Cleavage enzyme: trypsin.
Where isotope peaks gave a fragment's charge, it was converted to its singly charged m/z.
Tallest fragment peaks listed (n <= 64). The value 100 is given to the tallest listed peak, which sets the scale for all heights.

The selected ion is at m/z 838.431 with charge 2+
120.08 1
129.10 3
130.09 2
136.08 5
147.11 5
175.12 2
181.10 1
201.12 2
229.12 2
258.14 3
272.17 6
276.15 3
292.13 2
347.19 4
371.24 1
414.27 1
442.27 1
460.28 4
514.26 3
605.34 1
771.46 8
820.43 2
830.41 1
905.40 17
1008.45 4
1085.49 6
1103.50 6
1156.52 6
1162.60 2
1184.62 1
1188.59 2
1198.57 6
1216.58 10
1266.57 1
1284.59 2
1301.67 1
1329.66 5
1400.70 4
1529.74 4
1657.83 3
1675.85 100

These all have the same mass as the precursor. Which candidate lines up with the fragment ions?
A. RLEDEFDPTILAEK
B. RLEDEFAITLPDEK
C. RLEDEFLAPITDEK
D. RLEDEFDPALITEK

A fits best. Count the b and y ions that match: 13 for A, 6 for B, 7 for C and 8 for D.

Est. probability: 0.99
Interpreted peaks:
m/z 120.08: imm F
m/z 129.10: y1-H2O+
m/z 130.09: y1-NH3+
m/z 147.11: y1+
m/z 258.14: y2-H2O+
m/z 276.15: y2+
m/z 347.19: y3+
m/z 371.24: a3+
m/z 460.28: y4+
m/z 514.26: b4+
m/z 771.46: y7+
m/z 905.40: b7+
m/z 1085.49: b9-H2O+
m/z 1103.50: b9+
m/z 1162.60: y10+
m/z 1188.59: a10+
m/z 1198.57: b10-H2O+
m/z 1216.58: b10+
m/z 1301.67: a11+
m/z 1329.66: b11+
m/z 1400.70: b12+
m/z 1529.74: b13+
m/z 1675.85: prec+